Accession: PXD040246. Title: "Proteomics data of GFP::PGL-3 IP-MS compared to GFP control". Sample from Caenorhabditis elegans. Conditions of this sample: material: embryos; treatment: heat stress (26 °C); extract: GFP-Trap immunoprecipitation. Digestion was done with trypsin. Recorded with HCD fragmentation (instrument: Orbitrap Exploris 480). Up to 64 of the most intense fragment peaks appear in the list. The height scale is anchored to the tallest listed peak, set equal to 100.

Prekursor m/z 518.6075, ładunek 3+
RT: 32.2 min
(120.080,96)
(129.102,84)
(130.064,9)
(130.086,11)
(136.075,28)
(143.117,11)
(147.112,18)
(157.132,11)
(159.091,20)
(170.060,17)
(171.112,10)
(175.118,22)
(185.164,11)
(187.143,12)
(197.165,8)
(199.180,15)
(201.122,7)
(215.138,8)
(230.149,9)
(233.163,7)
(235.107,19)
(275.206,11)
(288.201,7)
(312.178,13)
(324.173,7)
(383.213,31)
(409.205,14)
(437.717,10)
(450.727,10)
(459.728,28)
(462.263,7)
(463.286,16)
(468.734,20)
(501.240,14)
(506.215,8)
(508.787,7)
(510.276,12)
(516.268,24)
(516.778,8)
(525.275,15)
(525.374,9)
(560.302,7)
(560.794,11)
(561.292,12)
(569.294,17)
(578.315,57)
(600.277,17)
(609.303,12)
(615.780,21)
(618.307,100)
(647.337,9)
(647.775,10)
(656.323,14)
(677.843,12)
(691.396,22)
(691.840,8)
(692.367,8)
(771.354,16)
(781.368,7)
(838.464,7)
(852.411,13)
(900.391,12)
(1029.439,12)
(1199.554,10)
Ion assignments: y1 +R = 175.118 | y2 +H = 312.178 | y3 +A = 383.213 | y4 +W = 569.294 | y5 +S = 656.323 | y6 +D = 771.354 | y7 +E = 900.391 | y8 +E = 1029.439 | y10 +GI = 1199.554 | y10^2 = 600.277 | b5 = 525.374 | y8-H2O^2 = 506.215 | imm W = 159.091
Peptide candidates:
1) KLIGIEEDSWAHR [99%]
PTMs: none; Monoisotopic mass: 1552.7998 Da; Precursor mass error: +0.6 ppm; Intensity explained: 18%; Bond coverage: 9 of 12; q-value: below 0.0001; Organism: Caenorhabditis elegans